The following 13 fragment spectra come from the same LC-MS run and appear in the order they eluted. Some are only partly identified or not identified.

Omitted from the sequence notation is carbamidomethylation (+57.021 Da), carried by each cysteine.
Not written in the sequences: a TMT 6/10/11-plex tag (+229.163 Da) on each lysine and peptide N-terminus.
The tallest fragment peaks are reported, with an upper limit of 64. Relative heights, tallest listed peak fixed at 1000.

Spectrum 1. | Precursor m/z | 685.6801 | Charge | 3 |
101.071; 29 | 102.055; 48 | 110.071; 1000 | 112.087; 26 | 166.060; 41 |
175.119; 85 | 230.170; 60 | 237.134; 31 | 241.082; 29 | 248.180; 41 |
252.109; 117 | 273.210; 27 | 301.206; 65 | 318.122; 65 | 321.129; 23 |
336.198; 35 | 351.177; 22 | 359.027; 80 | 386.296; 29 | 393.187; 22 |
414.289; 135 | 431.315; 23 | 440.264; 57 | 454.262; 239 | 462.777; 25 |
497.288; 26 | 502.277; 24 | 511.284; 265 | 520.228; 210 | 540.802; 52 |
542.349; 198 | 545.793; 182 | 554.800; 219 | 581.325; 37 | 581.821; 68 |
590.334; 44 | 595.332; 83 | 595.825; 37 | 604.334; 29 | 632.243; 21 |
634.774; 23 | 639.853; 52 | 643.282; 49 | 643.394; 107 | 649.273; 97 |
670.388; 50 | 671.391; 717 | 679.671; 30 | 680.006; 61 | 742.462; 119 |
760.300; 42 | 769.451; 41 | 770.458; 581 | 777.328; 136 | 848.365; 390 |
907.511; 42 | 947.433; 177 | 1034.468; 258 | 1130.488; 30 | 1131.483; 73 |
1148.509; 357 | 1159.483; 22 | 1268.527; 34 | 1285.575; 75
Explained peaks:
ion	m/z
y1+	175.119
y4+	520.228
y5+	649.273
y6+	777.328
y7+	848.365
y8+	947.433
y9+	1034.468
y10+	1148.509
y11+	1285.575
y11++	643.282
b1+	301.206
b2+	414.289
b3+	542.349
b4+	671.391
b5+	770.458
b6+	907.511
b6++	454.262
b7++	511.284
b8++	554.800
b9++	604.334
b10++	639.853
y2-NH3+	318.122
y5-NH3+	632.243
y6-NH3+	760.300
y10-H2O+	1130.488
y10-NH3+	1131.483
y11-NH3++	634.774
b7-H2O++	502.277
b8-H2O++	545.793
b9-H2O++	595.332
b9-NH3++	595.825
a1+	273.210
a2+	386.296
a4+	643.394
a5+	742.462
p-H2O+++	679.671
p-NH3+++	680.006
internal VH	237.134
internal HN	252.109
internal VHN	351.177
imm Q	101.071
imm E	102.055
imm H	110.071
imm R-NH3	112.087
cleaved tag	230.170
Candidate peptides:
1. AIQEVHNSVAQEGQCR - 0.99
Precursor error: +0.9 ppm
Bonds covered: 13 of 15

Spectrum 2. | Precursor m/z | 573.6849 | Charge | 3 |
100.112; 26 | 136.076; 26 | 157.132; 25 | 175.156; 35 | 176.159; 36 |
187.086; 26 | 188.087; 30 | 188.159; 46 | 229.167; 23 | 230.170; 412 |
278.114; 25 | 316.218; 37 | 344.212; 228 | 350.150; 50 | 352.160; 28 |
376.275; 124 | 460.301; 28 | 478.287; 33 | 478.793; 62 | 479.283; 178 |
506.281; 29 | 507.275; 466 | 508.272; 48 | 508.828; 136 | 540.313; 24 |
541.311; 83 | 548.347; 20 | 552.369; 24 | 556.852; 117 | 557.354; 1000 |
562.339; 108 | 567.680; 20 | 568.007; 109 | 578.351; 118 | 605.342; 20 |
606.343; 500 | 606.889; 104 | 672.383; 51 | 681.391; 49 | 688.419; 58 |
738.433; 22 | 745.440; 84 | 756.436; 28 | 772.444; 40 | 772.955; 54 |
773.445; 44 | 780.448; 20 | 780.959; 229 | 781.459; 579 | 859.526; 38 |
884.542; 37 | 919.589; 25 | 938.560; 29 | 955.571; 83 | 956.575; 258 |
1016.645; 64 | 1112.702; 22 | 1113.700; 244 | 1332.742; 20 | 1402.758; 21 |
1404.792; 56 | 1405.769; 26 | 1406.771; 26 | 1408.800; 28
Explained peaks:
ion	m/z
y1+	376.275
y3+	562.339
y4+	919.589
y4++	460.301
y5+	1016.645
y5++	508.828
y6+	1113.700
y6++	557.354
y7++	606.889
y8++	688.419
b1+	344.212
b2+	507.275
b3+	606.343
b8++	672.383
y6-H2O++	548.347
a1+	316.218
a2+	479.283
a3+	578.351
p-H2O+++	567.680
p-NH3+++	568.007
internal PPK	552.369
internal PPKGE	738.433
imm Y	136.076
cleaved tag	230.170
Candidate peptides:
1. NYVPPKGEK - 0.99
Precursor error: -0.4 ppm
Bonds covered: 7 of 8

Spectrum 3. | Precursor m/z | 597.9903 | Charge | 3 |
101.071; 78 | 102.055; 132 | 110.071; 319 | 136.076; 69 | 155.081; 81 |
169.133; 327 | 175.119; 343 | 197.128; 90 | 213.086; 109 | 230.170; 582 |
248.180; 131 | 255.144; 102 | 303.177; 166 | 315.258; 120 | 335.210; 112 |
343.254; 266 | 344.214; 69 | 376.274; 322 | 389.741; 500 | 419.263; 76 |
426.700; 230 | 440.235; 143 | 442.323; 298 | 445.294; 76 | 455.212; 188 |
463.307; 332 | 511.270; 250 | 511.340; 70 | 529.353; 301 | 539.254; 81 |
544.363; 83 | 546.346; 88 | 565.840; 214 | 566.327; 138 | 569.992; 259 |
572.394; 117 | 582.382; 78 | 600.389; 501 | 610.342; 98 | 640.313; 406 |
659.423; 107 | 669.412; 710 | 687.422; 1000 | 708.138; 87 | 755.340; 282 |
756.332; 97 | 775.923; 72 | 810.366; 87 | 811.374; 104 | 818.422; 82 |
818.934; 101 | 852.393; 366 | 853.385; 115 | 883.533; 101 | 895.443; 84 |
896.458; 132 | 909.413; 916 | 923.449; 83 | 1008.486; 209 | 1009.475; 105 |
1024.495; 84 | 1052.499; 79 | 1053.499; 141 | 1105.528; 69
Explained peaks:
ion	m/z
y1+	175.119
y2+	303.177
y3+	440.235
y4+	511.270
y5+	640.313
y6+	755.340
y7+	852.393
y7++	426.700
y8+	909.413
y8++	455.212
y9+	1008.486
y10+	1105.528
b1+	343.254
b2+	442.323
b3+	529.353
b4+	600.389
b5+	687.422
b7+	883.533
b3-H2O+	511.340
b4-H2O+	582.382
b5-H2O+	669.412
a1+	315.258
a4+	572.394
a5+	659.423
internal GP	155.081
internal PV-CO	169.133
internal PV	197.128
internal PD	213.086
imm Q	101.071
imm E	102.055
imm H	110.071
cleaved tag	230.170
Candidate peptides:
1. IVSASPVGPDEAHQR - 0.99
Precursor error: +0.7 ppm
Bonds covered: 14 of 14

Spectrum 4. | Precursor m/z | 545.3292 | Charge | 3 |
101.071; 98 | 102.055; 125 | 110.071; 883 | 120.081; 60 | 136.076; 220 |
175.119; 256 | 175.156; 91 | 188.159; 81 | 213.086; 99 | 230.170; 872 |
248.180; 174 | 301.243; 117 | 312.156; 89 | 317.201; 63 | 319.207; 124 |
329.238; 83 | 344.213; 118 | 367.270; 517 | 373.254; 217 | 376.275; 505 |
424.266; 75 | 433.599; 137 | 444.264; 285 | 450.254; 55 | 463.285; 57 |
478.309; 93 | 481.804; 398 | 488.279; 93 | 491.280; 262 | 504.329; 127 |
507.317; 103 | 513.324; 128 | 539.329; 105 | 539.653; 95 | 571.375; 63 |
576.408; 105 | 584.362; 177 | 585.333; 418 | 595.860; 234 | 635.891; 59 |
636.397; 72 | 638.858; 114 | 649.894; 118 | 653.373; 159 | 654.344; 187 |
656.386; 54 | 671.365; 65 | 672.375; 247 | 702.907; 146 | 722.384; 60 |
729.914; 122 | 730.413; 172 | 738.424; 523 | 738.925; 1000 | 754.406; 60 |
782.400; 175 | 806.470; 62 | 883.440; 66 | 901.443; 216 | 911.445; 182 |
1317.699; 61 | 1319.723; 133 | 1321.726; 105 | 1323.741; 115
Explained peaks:
ion	m/z
y1+	376.275
y2++	367.270
y4++	481.804
y6++	595.860
y7++	653.373
b1+	329.238
b2+	444.264
b4+	672.375
b6+	901.443
b6-H2O+	883.440
a1+	301.243
p-NH3+++	539.653
cleaved tag	230.170
Candidate peptides:
1. VDIDNDKK - 0.99
Precursor error: +0.2 ppm
Bonds covered: 5 of 7
Probably co-isolated: NFYQEHPDVVR (3+, m/z 544.95): y1+ 175.119, y3+ 373.254, y4+ 488.279, b2+ 491.280, y5+ 585.333, b3+ 654.344, b4+ 782.400, b5+ 911.445

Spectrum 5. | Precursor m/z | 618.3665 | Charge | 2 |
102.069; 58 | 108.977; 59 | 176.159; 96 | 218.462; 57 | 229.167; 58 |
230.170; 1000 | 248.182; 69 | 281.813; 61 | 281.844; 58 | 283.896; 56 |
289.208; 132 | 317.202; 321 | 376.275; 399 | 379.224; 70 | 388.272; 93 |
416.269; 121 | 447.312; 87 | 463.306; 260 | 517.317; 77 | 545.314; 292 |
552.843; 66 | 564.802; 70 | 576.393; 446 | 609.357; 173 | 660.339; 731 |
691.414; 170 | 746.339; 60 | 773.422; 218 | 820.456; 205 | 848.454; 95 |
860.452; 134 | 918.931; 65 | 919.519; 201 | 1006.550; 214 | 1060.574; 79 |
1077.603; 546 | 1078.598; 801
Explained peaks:
ion	m/z
y1+	376.275
y2+	463.306
y3+	576.393
y4+	691.414
y5+	820.456
y6+	919.519
b1+	317.202
b2+	416.269
b3+	545.314
b4+	660.339
b5+	773.422
b6+	860.452
a1+	289.208
a2+	388.272
a3+	517.317
p-H2O++	609.357
cleaved tag	230.170
Candidate peptides:
1. SVEDLSK - 0.99
Precursor error: +0.8 ppm
Bonds covered: 6 of 6

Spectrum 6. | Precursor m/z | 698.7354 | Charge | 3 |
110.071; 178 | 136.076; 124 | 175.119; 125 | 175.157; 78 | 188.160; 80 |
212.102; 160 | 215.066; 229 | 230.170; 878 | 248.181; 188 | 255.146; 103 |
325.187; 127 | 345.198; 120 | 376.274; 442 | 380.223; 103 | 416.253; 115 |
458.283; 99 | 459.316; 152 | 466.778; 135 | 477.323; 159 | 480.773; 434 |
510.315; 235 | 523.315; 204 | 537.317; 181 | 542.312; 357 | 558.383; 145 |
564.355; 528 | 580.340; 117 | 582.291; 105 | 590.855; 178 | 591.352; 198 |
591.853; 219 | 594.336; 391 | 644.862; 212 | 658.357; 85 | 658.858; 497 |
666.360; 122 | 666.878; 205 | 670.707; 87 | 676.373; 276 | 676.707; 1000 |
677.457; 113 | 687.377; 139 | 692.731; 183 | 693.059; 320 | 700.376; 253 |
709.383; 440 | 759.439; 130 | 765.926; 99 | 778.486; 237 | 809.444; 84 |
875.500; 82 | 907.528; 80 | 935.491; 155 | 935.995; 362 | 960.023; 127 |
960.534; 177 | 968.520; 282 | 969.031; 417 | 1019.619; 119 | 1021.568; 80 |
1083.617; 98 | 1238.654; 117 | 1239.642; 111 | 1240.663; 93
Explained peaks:
ion	m/z
y1+	376.274
y2+	477.323
y3+	564.355
y5+	778.486
y6+	907.528
y7+	1021.568
y11++	875.500
b1+	345.198
b3++	416.253
b4+	960.534
b4++	480.773
b5++	537.317
b6++	594.336
b7++	658.858
b8++	709.383
b9++	765.926
b10++	809.444
y2-H2O+	459.316
b8-H2O++	700.376
p-H2O+++	692.731
p-NH3+++	693.059
cleaved tag	230.170
Candidate peptides:
1. DKEELNETLSTK - 0.99
Precursor error: +0.9 ppm
Bonds covered: 10 of 11

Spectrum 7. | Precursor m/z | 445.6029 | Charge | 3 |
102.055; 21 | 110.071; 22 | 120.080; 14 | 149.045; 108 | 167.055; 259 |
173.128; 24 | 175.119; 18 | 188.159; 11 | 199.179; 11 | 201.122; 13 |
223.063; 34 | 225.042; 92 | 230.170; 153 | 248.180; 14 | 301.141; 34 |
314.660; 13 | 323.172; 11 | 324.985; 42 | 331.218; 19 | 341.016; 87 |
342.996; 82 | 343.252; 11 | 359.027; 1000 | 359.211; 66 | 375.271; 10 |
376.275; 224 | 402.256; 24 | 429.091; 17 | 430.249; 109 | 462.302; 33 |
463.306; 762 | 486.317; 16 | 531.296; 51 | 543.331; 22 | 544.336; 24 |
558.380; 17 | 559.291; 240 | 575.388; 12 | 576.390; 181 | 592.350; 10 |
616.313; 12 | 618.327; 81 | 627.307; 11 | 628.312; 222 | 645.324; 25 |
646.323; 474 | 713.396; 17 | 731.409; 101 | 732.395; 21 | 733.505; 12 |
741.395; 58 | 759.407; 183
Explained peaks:
ion	m/z
y1+	376.275
y2+	463.306
y3+	576.390
b1+	359.211
b2+	430.249
b3+	559.291
b4+	646.323
b5+	759.407
y3-H2O+	558.380
b4-H2O+	628.312
b5-H2O+	741.395
a1+	331.218
a2+	402.256
a3+	531.296
a4+	618.327
a5+	731.409
internal SL-CO	173.128
internal SL	201.122
imm E	102.055
cleaved tag	230.170
Candidate peptides:
1. EAESLISK - 0.99
Precursor error: +0.7 ppm
Bonds covered: 7 of 7

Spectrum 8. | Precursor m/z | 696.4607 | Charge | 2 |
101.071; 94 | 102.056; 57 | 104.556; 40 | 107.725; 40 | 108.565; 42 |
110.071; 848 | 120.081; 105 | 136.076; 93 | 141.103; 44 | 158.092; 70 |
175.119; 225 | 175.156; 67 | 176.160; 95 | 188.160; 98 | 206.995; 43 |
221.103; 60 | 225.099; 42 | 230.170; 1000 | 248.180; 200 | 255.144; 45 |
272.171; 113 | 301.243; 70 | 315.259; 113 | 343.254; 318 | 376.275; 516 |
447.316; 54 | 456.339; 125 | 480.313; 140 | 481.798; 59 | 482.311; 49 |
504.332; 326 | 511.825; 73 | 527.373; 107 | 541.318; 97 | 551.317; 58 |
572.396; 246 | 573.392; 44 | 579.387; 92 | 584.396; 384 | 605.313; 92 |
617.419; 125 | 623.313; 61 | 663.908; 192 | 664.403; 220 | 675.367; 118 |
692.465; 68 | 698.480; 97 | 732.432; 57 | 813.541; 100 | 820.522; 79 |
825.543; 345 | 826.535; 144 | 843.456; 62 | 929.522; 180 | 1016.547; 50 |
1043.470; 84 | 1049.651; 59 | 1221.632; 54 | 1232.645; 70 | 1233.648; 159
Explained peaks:
ion	m/z
y1+	376.275
y3+	572.396
y5+	813.541
b1+	343.254
b2+	480.313
b4+	692.465
b5+	820.522
a1+	315.259
imm Q	101.071
imm H	110.071
cleaved tag	230.170
Candidate peptides:
1. LHVLQPVK - 0.98
Precursor error: +0.2 ppm
Bonds covered: 6 of 7

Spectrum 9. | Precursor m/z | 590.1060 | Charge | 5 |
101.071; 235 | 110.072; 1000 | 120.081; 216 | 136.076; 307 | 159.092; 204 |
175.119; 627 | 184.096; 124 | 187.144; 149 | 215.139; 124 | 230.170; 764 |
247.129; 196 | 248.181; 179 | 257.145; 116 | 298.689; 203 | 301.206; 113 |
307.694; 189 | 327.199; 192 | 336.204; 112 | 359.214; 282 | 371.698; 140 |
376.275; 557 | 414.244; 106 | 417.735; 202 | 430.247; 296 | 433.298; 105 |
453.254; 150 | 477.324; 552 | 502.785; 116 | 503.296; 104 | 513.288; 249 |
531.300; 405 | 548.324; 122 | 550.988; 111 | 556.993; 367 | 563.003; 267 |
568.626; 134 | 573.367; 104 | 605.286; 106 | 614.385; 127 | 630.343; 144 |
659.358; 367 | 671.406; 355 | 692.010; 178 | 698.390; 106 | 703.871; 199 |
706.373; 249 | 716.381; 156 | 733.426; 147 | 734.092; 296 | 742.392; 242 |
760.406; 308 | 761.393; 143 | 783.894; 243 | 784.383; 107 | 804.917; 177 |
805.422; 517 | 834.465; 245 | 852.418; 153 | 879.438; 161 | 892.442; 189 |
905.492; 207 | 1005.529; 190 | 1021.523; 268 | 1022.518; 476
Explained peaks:
ion	m/z
y1+	376.275
y2+	477.324
y3+	614.385
y3++	307.694
y4+	671.406
y4++	336.204
y5+	834.465
y5++	417.735
y6+	905.492
y6++	453.254
y7++	502.785
y12++	783.894
y13++	852.418
y13+++	568.626
y16+++	692.010
b1+	359.214
b2+	430.247
b3+	531.300
b4+	659.358
b5+	760.406
b16++	1021.523
y3-H2O++	298.689
y4-H2O++	327.199
b3-H2O+	513.288
b5-H2O+	742.392
a3+	503.296
internal TL-CO	187.144
internal TL	215.139
imm Q	101.071
imm H	110.072
imm F	120.081
imm Y	136.076
cleaved tag	230.170
Candidate peptides:
1. EATQTLLEQHGFQDDVAYGHTK - 0.99
Precursor error: +0.4 ppm
Bonds covered: 15 of 21

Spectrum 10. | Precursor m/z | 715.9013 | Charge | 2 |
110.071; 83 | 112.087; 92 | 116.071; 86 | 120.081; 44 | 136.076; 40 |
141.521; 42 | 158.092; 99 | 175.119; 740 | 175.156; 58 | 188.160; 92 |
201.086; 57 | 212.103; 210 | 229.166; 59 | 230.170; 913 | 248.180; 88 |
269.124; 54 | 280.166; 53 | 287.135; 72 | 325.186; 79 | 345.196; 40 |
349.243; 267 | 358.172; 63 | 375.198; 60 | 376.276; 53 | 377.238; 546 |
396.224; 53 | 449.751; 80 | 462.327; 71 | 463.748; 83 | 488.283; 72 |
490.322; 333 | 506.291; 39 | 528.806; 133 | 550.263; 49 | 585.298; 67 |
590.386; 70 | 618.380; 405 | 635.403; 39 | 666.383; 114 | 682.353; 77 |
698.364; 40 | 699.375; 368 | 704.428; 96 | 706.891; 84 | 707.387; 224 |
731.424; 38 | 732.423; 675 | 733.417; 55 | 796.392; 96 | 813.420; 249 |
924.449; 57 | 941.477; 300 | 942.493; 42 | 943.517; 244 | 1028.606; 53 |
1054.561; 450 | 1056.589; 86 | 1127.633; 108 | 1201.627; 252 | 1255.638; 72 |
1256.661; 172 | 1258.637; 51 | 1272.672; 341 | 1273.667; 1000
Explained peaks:
ion	m/z
y1+	175.119
y3+	375.198
y4+	488.283
y6+	699.375
y7+	813.420
y8+	941.477
y9+	1054.561
b1+	377.238
b2+	490.322
b3+	618.380
b4+	732.423
b6+	943.517
b8+	1127.633
y1-NH3+	158.092
y2-NH3+	287.135
y3-NH3+	358.172
y5-NH3+	585.298
y6-NH3+	682.353
y7-NH3+	796.392
y8-NH3+	924.449
a1+	349.243
a2+	462.327
a3+	590.386
a4+	704.428
p-H2O++	706.891
p-NH3++	707.387
internal AE	201.086
internal NP	212.103
internal PNL	325.186
internal PNLA	396.224
imm R-NH3	112.087
imm F	120.081
cleaved tag	230.170
Candidate peptides:
1. FLQNPNLAER - 0.99
Precursor error: -0.0 ppm
Bonds covered: 8 of 9

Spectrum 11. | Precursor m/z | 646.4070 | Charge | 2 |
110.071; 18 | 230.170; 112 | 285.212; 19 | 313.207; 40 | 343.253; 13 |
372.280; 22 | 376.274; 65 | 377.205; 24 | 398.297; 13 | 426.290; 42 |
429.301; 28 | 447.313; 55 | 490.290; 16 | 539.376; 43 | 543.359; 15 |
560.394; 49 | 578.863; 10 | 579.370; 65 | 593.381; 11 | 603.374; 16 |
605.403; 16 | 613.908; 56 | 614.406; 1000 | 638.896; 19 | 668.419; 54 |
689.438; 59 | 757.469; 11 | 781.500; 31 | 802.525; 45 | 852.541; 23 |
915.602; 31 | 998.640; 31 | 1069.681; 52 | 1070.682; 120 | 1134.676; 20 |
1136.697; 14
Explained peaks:
ion	m/z
y1+	376.274
y2+	447.313
y3+	560.394
y4+	689.438
y5+	802.525
y6+	915.602
b1+	377.205
b2+	490.290
b3+	603.374
y2-H2O+	429.301
b2-CH4SO+	426.290
b3-CH4SO+	539.376
b4-CH4SO+	668.419
b5-CH4SO+	781.500
b6-CH4SO+	852.541
p-CH4SO++	614.406
cleaved tag	230.170
Candidate peptides:
1. M[Oxidation]LLELAK - 0.60
2. M[Oxidation]LIELAK - 0.40

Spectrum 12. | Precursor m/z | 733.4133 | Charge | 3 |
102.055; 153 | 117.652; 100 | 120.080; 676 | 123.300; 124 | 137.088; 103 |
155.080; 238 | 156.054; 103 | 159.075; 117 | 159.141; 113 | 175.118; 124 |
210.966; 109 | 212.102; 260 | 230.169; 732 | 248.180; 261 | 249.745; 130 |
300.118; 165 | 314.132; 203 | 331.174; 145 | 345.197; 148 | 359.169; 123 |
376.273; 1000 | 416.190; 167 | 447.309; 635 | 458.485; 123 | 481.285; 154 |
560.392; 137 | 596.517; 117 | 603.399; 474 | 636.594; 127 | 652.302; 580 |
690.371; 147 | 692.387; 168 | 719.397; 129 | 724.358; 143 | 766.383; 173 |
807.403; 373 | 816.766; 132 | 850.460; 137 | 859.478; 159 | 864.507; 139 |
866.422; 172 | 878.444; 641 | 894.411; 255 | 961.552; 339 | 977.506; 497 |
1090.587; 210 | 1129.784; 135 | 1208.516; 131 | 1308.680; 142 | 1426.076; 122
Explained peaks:
ion	m/z
y1+	376.273
y2+	447.309
y4+	603.399
y7+	864.507
y8+	961.552
y8++	481.285
b5+	807.403
b6+	878.444
b7+	977.506
b8+	1090.587
internal PG	155.080
internal PGG	212.102
internal FPGG	359.169
internal PGGFG	416.190
imm E	102.055
imm F	120.080
cleaved tag	230.169
Candidate peptides:
1. VSEFDAVIFPGGFGVAK - 0.99
Precursor error: -0.4 ppm
Bonds covered: 9 of 16

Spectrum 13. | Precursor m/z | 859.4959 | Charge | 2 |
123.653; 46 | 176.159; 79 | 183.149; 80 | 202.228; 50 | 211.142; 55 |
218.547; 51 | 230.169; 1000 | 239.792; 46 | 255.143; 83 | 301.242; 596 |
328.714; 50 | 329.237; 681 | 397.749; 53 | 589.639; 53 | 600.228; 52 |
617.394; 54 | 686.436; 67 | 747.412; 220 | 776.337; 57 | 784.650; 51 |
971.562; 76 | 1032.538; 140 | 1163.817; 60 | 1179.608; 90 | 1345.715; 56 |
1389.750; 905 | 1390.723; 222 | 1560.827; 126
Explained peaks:
ion	m/z
y6+	747.412
y9+	1032.538
y10+	1179.608
y12+	1389.750
b1+	329.237
b4+	686.436
b7+	971.562
y2-NH3+	255.143
a1+	301.242
internal PL-CO	183.149
internal PL	211.142
cleaved tag	230.169
Candidate peptides:
1. VPLFGIDFTQVPR - 0.90
Precursor error: +0.4 ppm
Bonds covered: 4 of 12

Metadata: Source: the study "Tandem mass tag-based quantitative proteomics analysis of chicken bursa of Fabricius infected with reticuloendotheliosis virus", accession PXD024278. The sample comes from Gallus gallus. Sample details: strain: specific-pathogen-free chicken; material: bursa of Fabricius; fraction: 8. Proteolysis: trypsin. Spectra from Q Exactive Plus, fragmentation method HCD.